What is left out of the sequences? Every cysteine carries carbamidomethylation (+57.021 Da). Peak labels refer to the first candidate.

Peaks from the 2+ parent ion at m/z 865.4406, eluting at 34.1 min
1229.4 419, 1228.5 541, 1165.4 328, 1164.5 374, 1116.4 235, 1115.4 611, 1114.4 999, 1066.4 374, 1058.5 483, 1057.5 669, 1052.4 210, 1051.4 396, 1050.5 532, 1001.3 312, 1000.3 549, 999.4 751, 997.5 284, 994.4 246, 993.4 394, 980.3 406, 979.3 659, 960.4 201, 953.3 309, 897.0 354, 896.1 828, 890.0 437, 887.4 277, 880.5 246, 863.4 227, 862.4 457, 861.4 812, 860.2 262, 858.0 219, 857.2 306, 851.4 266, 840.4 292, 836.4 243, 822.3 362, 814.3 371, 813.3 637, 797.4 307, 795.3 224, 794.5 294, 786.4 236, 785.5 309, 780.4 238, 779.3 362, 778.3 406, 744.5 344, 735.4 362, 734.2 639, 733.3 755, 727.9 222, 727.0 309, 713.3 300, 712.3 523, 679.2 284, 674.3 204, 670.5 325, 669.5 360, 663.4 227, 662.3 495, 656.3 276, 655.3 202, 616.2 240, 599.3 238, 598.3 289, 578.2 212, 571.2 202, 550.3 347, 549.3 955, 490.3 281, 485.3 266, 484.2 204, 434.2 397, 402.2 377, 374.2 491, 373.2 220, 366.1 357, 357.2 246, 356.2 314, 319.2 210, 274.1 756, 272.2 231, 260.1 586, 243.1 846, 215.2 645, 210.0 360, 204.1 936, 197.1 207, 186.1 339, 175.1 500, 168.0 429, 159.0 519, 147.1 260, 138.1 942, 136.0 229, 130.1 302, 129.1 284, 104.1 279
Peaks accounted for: 1114.4 (y10), 549.3 (y4), 243.1 (b2), 861.4 (y7), 274.1 (y2), 733.3 (y6), 1057.5 (y9), 215.2 (a2), 1115.4 (y10 iso1), 1228.5 (y11), 1050.5 (b10-H2O), 175.1 (y1), 662.3 (y5), 374.2 (b3), 1058.5 (y9 iso1), 862.4 (y7 iso1), 1229.4 (y11 iso1), 1051.4 (b10-H2O iso1), 402.2 (y3), 550.3 (y4 iso1), 744.5 (y13++), 598.3 (b5-H2O), 997.5 (b9), 104.1 (immonium M), 656.3 (b6-NH3), 485.3 (b4-NH3), 851.4 (b8-H2O), 616.2 (b5), 663.4 (y5 iso1), 484.2 (b4-H2O), 655.3 (b6-H2O), 960.4 (y8)
What it could be:
* EIMQNGPVQAIM[Oxidation]QVR [99%]
Modified residues: oxidation on M12 | Precursor mass error: +0.9 ppm | Share of listed intensity explained: 38% | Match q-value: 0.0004 | Source protein: Tubulointerstitial nephritis antigen (TINAG, Q9UJW2) | Position in protein: 367-381 | Protein's organism: Homo sapiens | Residues whose order the peaks leave open: E1-I2

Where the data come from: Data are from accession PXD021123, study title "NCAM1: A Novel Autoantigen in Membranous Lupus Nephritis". The sample is from Homo sapiens. The sample: material: frozen kidney biopsy tissue; extract: IgG co-immunoprecipitation (protein G beads). Digestion protease: trypsin. Note that the instrument was Orbitrap Fusion Lumos. Fragment masses are of low resolution, good to about 0.5 m/z.